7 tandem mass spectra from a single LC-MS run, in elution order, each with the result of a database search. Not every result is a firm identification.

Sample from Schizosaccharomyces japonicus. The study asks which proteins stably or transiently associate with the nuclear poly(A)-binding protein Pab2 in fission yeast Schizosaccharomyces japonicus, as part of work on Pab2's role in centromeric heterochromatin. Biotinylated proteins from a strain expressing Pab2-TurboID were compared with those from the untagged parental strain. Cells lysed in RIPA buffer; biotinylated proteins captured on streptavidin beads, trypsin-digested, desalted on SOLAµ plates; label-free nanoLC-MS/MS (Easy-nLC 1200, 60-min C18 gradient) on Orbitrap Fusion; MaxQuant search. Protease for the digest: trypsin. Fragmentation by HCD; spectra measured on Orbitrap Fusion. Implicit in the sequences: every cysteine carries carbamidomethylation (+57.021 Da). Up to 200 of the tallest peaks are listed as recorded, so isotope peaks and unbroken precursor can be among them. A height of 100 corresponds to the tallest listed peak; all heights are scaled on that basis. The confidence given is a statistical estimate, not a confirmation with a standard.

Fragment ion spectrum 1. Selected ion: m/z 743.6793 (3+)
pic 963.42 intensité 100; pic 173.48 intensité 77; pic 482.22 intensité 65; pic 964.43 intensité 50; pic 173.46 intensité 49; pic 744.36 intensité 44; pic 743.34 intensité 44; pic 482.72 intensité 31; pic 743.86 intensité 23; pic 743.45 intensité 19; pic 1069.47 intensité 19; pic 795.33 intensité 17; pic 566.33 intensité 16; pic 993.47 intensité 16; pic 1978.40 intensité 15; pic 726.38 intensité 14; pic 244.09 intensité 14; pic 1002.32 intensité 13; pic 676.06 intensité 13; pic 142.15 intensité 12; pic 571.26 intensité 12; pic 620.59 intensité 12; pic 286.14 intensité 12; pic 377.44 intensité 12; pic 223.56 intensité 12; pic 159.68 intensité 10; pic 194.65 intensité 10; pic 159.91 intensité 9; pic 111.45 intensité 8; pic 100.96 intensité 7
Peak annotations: 244.09 = b2 | 482.22 = y9++ | 482.72 = y9++ isotope | 571.26 = y11-H2O++ | 795.33 = y7 | 963.42 = y9 | 964.43 = y9 isotope | 1069.47 = b10
Putative peptide: NEAEEEKPAAPVPASEESSEK selected as M+1
Est. probability: 60%
Not ruled out: none in contention

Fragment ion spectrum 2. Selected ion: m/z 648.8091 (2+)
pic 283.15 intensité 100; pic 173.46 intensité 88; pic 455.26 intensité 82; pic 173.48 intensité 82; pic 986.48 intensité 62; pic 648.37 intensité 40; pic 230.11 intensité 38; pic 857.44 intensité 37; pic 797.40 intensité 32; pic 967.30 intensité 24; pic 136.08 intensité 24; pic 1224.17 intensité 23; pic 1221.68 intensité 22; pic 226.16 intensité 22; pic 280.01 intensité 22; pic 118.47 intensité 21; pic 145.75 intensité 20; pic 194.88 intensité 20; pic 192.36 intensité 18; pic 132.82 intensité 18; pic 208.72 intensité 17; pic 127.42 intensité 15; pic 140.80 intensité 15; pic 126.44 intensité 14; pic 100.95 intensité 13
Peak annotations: 136.08 = immonium Y | 230.11 = y2 | 283.15 = a2 | 455.26 = y4 | 857.44 = y8 | 986.48 = y9
Putative peptide: FYEDSSLPKPN
Est. probability: 90%
Not ruled out: none in contention

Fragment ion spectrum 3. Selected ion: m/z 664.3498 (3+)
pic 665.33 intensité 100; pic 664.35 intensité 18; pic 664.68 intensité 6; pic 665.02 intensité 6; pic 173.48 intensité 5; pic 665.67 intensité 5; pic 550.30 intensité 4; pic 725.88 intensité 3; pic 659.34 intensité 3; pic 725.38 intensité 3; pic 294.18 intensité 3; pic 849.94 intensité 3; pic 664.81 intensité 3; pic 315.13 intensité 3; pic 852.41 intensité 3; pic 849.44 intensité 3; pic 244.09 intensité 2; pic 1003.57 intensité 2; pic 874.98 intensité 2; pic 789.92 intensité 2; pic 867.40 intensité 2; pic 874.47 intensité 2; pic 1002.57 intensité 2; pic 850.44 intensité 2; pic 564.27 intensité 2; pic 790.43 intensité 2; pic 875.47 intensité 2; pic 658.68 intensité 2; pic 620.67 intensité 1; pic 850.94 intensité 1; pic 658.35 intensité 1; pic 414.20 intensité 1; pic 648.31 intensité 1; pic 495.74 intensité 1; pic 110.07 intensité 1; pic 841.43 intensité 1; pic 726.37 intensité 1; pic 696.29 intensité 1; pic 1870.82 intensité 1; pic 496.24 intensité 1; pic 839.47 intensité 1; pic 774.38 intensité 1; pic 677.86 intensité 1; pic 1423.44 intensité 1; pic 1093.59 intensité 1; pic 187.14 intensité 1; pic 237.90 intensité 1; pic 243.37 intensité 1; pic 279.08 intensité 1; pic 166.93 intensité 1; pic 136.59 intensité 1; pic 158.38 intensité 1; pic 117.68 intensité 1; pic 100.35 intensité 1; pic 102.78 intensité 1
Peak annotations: 110.07 = immonium H | 244.09 = b2 | 294.18 = y2 | 315.13 = b3 | 414.20 = b4 | 658.35 = p-H2O+++ | 658.68 = p-H2O+++ isotope | 664.35 = p+++ | 664.68 = p+++ isotope | 665.02 = p+++ 2nd isotope | 725.38 = y13++ | 725.88 = y13++ isotope | 849.44 = b16++ | 849.94 = b16++ isotope | 850.44 = b16++ 2nd isotope | 850.94 = b16++ 3rd isotope | 852.41 = y8 | 874.47 = y16++ | 874.98 = y16++ isotope | 1002.57 = b9 | 1003.57 = b9 isotope
Putative peptide: N(+0.98)QAVKPLLHHTLGDGDFK
Est. probability: 65%
Not ruled out: NQ(+0.98)AVKPLLHHTLGDGDFK 20%
The site of the modification is ambiguous.

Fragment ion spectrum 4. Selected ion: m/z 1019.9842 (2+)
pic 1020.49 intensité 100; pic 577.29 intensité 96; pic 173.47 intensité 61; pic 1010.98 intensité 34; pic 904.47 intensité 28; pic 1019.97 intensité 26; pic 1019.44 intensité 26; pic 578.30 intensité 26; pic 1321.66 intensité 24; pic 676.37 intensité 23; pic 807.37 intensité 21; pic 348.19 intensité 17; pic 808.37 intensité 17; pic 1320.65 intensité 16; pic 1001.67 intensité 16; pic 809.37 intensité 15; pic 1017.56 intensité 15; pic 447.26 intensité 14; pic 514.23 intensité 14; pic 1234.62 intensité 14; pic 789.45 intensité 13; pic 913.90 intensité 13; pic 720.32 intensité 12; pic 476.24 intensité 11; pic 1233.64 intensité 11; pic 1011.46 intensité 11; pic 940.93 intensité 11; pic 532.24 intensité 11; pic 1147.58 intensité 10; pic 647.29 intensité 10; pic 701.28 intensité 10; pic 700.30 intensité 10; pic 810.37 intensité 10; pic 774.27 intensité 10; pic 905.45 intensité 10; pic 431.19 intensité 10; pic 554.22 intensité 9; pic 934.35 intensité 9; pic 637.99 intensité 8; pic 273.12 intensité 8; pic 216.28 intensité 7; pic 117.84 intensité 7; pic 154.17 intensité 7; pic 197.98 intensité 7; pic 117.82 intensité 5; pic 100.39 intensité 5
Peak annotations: 273.12 = SGQ internal | 348.19 = y3 | 431.19 = b5 | 476.24 = y4 | 514.23 = b6-H2O | 532.24 = b6 | 577.29 = y5 | 578.30 = y5 isotope | 676.37 = y6 | 700.30 = b8-H2O | 701.28 = b8-NH3 | 789.45 = y7 | 904.47 = y8 | 1010.98 = p-NH3++ | 1017.56 = y9 | 1233.64 = y11 | 1320.65 = y12 | 1321.66 = y12 isotope
Putative peptide: SASGQTGESSELDLVTQNSK selected as M+1
Est. probability: 99%
Not ruled out: none in contention

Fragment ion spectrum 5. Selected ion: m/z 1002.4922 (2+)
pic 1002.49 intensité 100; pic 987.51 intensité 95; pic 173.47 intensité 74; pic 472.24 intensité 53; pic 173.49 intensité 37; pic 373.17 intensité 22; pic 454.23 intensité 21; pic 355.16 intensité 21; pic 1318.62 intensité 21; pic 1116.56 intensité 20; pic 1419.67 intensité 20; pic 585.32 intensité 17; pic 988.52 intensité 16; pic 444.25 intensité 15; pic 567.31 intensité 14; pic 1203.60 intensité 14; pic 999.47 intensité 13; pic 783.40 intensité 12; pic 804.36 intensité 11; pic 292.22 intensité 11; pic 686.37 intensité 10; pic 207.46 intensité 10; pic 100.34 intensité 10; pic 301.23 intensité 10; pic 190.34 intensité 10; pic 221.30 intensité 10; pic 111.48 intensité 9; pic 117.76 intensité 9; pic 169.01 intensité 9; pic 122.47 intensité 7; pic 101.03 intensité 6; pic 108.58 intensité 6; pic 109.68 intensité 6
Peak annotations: 355.16 = b4-H2O | 373.17 = b4 | 444.25 = a5 | 454.23 = b5-H2O | 472.24 = b5 | 567.31 = b6-H2O | 585.32 = b6 | 686.37 = b7 | 987.51 = y9 | 988.52 = y9 isotope | 999.47 = b10-H2O | 1002.49 = p++ | 1116.56 = y10 | 1203.60 = y11 | 1318.62 = y12 | 1419.67 = y13
Putative peptide: N(+0.98)GTVVITDSEPAENIQSTK
Est. probability: 90%
Not ruled out: none in contention

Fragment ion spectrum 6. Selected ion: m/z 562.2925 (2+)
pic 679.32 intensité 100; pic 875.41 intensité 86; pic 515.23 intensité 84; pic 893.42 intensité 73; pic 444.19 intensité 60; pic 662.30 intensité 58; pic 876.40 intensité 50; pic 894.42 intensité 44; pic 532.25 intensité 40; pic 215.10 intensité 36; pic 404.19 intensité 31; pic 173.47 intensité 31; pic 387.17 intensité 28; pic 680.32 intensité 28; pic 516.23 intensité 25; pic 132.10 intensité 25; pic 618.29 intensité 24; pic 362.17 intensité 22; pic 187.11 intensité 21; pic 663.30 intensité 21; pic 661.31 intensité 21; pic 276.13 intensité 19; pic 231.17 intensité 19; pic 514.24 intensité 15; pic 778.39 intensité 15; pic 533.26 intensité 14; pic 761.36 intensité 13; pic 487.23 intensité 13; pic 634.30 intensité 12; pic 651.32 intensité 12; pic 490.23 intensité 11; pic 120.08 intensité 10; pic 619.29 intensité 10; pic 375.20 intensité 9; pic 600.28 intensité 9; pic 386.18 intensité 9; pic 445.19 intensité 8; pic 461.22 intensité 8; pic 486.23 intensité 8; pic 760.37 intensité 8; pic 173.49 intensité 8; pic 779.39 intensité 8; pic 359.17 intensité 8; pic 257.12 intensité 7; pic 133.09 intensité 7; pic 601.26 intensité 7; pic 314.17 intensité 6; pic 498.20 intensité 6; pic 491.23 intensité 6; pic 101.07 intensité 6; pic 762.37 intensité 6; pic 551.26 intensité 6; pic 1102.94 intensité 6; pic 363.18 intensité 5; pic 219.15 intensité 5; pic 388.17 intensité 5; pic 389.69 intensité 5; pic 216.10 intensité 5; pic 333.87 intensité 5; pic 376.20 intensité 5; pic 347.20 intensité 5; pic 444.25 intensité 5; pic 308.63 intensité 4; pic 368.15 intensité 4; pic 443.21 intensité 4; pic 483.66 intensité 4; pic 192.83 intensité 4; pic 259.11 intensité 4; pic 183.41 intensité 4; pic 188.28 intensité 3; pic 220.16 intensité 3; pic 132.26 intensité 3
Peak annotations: 101.07 = a1 | 120.08 = immonium F | 132.10 = y1 | 187.11 = VD-CO internal | 215.10 = VD internal | 216.10 = VD internal isotope | 231.17 = y2 | 257.12 = QGA internal | 259.11 = b2-NH3 | 276.13 = b2 | 314.17 = VDV internal | 362.17 = FVD internal | 363.18 = FVD internal isotope | 375.20 = GAFV internal | 376.20 = a3 | 386.18 = b3-H2O | 387.17 = b3-NH3 | 388.17 = b3-NH3 isotope | 404.19 = b3 | 443.21 = b4-H2O | 444.19 = b4-NH3 | 445.19 = b4-NH3 isotope | 461.22 = b4 | 514.24 = b5-H2O | 515.23 = b5-NH3 | 516.23 = b5-NH3 isotope | 532.25 = b5 | 533.26 = b5 isotope | 651.32 = a6 | 661.31 = b6-H2O | 662.30 = b6-NH3 | 663.30 = b6-NH3 isotope | 679.32 = b6 | 680.32 = b6 isotope | 760.37 = b7-H2O | 761.36 = b7-NH3 | 762.37 = b7-NH3 isotope | 778.39 = b7 | 875.41 = b8-H2O | 876.40 = b8-H2O isotope | 893.42 = b8 | 894.42 = b8 isotope
Putative peptide: QFQGAFVDVL
Est. probability: 99%
Not ruled out: none in contention

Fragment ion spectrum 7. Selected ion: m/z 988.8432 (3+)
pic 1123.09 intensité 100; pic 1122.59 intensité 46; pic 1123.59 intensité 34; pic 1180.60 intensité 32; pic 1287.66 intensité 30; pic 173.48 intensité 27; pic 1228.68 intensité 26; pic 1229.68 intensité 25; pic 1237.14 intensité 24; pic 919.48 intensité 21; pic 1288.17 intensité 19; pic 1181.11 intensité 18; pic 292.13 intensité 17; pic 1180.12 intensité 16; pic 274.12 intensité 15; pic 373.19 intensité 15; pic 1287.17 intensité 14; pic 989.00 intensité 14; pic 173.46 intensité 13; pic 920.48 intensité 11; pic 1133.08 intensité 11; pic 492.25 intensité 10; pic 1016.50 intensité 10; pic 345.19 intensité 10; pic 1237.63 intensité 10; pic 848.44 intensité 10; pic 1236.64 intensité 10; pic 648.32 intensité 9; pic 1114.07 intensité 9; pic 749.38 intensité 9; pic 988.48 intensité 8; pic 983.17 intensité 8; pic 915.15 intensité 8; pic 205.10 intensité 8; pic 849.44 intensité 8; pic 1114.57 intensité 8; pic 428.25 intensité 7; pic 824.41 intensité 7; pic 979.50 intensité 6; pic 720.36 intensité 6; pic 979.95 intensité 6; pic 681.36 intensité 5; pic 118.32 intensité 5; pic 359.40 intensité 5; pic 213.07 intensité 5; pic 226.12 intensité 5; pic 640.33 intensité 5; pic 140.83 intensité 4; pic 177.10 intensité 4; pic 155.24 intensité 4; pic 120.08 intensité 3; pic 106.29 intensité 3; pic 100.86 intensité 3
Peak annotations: 120.08 = immonium F | 177.10 = a2 | 205.10 = b2 | 274.12 = b3-H2O | 292.13 = b3 | 373.19 = b4-H2O | 492.25 = b5 | 648.32 = y5 | 720.36 = b7 | 848.44 = y7 | 849.44 = y7 isotope | 919.48 = y8 | 920.48 = y26+++ | 1114.07 = y21-NH3++ | 1114.57 = y21-NH3++ isotope | 1122.59 = y21++ | 1123.09 = y21++ isotope | 1123.59 = y21++ 2nd isotope | 1228.68 = y11 | 1229.68 = y11 isotope | 1236.64 = y23++ | 1237.14 = y23++ isotope | 1287.17 = y24++ | 1287.66 = y24++ isotope | 1288.17 = y24++ 2nd isotope
Putative peptide: GFSVTLDPNTVTTLSSDPLVASIEEDKK selected as M+1
Est. probability: 90%
Not ruled out: none in contention